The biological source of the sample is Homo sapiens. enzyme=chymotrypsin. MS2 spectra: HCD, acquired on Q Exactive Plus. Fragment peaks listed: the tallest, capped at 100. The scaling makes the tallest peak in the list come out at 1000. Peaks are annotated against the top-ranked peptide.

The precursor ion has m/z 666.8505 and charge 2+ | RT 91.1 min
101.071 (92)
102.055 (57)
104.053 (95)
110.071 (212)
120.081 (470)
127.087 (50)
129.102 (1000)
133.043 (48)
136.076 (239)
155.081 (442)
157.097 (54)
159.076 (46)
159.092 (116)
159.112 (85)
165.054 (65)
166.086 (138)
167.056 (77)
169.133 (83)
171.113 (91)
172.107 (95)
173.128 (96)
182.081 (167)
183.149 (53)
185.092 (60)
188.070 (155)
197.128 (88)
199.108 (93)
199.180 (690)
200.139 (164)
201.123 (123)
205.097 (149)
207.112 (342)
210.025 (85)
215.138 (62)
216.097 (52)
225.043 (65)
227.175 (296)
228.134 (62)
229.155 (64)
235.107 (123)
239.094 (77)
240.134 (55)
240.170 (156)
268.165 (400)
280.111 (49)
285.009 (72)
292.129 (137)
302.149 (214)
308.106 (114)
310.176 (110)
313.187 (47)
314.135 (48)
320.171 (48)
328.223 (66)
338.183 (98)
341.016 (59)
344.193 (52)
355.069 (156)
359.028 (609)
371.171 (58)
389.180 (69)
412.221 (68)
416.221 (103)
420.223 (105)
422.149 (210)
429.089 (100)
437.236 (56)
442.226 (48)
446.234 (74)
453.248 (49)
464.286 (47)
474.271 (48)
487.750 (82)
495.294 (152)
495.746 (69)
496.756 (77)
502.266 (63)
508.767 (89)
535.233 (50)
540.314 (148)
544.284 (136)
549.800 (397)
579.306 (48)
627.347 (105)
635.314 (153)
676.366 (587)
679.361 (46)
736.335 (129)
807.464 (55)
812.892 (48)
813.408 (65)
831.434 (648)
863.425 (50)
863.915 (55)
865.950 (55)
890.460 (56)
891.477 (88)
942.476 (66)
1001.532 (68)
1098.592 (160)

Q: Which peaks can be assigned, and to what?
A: y1 = 205.097 | y2 = 292.129 | y3 = 420.223 | y5 = 635.314 | y7 = 831.434 | y7++ = 416.221 | y9 = 1001.532 | y10 = 1098.592 | y10++ = 549.800 | b2 = 235.107 | b4 = 389.180 | b5 = 502.266 | b4-H2O = 371.171 | a2 = 207.112 | a5 = 474.271 | internal PGL = 268.165 | internal FPG = 302.149 | internal SQK = 344.193 | internal PVSQ = 412.221 | internal PGLPV = 464.286 | internal PVSQK = 540.314 | internal PVSQKS = 627.347 | imm. Q = 101.071 | imm. F = 120.081 | imm. W = 159.092

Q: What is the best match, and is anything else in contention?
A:
  SFPGLPVSQKSW, confident

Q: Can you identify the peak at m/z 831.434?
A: The ion y7 gives the peak at m/z 831.434; it corresponds to the last 7 residues (PVSQKSW), charge 1+.

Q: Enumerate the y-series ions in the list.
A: y1, y2, y3, y5, y7, y9 and y10.

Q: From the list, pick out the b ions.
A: b2, b4 and b5.

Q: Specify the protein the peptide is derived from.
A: Vesicular inhibitory amino acid transporter (SLC32A1, Q9H598), residues 232 to 243.